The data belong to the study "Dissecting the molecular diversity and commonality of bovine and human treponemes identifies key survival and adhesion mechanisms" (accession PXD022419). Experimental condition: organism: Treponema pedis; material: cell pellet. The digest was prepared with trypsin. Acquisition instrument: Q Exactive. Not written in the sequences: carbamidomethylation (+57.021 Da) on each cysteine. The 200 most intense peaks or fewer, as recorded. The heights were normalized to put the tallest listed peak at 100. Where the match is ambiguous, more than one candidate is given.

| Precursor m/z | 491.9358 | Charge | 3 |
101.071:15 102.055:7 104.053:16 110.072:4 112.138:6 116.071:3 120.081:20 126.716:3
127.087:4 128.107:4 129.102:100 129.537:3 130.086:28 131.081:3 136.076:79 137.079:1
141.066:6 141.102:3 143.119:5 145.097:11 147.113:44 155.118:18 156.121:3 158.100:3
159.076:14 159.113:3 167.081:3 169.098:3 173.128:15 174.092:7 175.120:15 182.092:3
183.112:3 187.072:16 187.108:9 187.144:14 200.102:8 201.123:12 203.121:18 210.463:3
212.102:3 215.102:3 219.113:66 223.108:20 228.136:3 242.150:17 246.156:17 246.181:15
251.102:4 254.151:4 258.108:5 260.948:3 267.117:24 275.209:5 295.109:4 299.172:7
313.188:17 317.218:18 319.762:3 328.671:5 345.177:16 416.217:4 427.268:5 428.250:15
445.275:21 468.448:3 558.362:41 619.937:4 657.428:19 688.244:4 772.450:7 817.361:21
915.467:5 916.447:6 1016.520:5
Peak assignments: 147.113 -> y1, 246.181 -> y2, 317.218 -> y3, 159.113 -> y3^2+, 445.275 -> y4, 558.362 -> y5, 657.428 -> y6, 772.450 -> y7, 416.217 -> b4, 817.361 -> b9, 916.447 -> b10, 129.102 -> y1-H2O, 130.086 -> y1-NH3, 427.268 -> y4-H2O, 428.250 -> y4-NH3, 258.108 -> internal GEA, 299.172 -> internal QAV, 313.188 -> internal IQA, 101.071 -> imm(Q), 102.055 -> imm(E)
Interpretation: TKGEAGTGDVIQAVK
How sure: secure
Alternatives: none in contention
Formula: C62H108N18O23 | Calculated monoisotopic mass: 1472.7835 Da | Matched intensity: 41% | Bonds covered: 8 of 14 | Source protein: Pyridoxal 5'-phosphate synthase subunit PdxS (pdxS, S6A3I1) | Neutral mass: 1472.786 Da | Order taken from the database: T1-E4, A5-G8